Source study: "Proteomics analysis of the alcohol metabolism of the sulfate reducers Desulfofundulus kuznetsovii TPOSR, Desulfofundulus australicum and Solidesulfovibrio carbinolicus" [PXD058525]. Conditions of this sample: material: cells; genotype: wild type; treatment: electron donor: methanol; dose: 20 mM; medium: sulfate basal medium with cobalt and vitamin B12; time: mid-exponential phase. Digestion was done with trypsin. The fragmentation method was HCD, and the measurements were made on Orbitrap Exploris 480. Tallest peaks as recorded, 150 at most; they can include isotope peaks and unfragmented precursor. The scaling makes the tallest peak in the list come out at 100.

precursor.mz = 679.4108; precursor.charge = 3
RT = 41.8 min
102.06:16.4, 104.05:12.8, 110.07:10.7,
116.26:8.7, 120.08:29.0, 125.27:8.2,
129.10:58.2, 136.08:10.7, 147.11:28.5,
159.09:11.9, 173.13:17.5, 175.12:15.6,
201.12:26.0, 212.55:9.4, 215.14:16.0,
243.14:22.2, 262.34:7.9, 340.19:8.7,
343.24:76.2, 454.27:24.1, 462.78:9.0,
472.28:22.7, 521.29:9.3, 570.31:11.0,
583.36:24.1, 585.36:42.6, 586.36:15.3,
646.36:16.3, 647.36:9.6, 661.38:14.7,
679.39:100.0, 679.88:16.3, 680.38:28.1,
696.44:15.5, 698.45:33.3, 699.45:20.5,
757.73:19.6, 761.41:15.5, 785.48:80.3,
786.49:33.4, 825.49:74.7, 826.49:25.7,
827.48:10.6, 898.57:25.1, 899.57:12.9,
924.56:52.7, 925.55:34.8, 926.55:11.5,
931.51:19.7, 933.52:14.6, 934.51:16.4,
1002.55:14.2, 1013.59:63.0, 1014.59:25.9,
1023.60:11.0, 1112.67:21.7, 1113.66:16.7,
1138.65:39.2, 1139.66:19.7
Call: KVGIGQLEVVDLSILEPVK (99%)
PTMs: none
Formula: C93H162N22O28
Calculated mass: 2035.1929 Da
Share of listed intensity explained: 66%
Bond coverage: 12 of 18
From protein: inorganic diphosphatase (C3Y92_11915, A0A4P6HRG7)
Location: 212-230
Interpreted peaks:
imm. E 102.06
y1-18 129.10
y1 147.11
internal-LS-28 173.13
internal-LS 201.12
internal-LE-28 215.14
internal-LE 243.14
y3 343.24
y4-18 454.27
b9(2+) 462.78
y4 472.28
b6 583.36
y5 585.36
y5+i 586.36
b13-17(2+) 661.38
b7 696.44
y6 698.45
y6+i 699.45
y7 785.48
y7+i 786.49
b8 825.49
b8+i 826.49
b8+2i 827.48
y8 898.57
y8+i 899.57
b9 924.56
y9 1013.59
y9+i 1014.59
y10 1112.67
b11 1138.65
b11+i 1139.66